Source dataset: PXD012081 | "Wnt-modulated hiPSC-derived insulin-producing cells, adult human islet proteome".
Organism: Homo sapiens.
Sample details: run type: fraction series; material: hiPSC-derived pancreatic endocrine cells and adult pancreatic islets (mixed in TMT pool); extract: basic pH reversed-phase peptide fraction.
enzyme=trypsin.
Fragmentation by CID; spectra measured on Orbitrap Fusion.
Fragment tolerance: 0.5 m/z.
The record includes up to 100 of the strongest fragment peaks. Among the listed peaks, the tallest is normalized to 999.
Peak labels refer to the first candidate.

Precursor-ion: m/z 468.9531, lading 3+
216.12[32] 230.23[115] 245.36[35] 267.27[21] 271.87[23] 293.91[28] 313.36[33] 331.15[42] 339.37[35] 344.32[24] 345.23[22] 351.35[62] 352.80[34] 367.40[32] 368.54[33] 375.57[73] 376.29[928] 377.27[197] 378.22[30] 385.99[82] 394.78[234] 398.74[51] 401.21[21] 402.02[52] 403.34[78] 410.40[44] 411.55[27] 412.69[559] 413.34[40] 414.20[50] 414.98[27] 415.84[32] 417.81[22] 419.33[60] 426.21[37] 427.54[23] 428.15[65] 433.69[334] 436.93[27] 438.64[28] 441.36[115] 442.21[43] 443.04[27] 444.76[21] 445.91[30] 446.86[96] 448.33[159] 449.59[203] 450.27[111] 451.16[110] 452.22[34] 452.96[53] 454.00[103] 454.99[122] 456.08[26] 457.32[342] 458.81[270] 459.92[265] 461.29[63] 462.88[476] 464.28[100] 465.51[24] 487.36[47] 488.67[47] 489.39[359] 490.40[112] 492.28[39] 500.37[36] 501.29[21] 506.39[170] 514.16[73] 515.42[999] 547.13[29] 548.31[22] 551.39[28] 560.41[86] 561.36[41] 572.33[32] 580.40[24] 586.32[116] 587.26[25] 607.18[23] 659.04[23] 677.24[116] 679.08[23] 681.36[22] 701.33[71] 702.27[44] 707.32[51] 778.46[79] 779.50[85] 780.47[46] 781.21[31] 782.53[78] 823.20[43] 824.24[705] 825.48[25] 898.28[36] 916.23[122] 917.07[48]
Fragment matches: 376.29 y1 +K(+229.16), 489.39 y2 +I, 487.36 b3 +(+229.16)-SLG, 586.32 b4 +V, 701.33 b5 +D, 394.78 b6(2+) +S, 458.81 b7(2+) +Q, 515.42 b8(2+) +I, 385.99 b6-H2O(2+), 506.39 b8-H2O(2+), 462.88 prec-H2O(3+), 377.27 y1+i, 490.40 y2+i, 587.26 b4+i
Best match: (+229.16)-SLGVDSQIK(+229.16)
P(correct): 99%
Molecular formula: C56[13C]8H111N13[15N]2O19; Monoisotopic mass: 1403.8390 Da; Precursor mass error: -1.1 ppm; Explained intensity: 39%; Taxon: Homo sapiens; Measured neutral mass: 1403.837 Da; Order not shown by the fragments: S1-G3